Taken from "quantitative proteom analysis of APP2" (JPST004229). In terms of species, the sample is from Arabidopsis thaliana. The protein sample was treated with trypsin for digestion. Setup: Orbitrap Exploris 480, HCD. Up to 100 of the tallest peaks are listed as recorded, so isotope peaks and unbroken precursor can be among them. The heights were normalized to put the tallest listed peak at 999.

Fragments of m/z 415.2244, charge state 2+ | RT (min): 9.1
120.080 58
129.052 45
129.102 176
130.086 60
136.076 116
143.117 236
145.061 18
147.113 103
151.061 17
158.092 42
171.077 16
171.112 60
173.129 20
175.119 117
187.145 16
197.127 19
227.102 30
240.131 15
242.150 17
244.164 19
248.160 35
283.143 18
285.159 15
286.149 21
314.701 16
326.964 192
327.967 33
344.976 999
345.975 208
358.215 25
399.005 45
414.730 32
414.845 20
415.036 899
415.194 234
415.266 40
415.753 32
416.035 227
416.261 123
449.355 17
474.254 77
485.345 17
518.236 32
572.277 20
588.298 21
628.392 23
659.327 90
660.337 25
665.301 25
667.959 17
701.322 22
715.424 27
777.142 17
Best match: GIANPETK
Estimated confidence: 99%
Lower-ranked matches: none
Calculated monoisotopic mass: 828.4341 Da
Precursor mass error: +0.1 ppm
Matched intensity: 16%
Neutral mass: 828.434 Da
Order not shown by the fragments: G1-I2, P5-E6
What each peak is: y1 147.113; y2 248.160; y4 474.254; y5 588.298; b2 171.112; b3 242.150; y1-H2O 129.102; y1-NH3 130.086; a2 143.117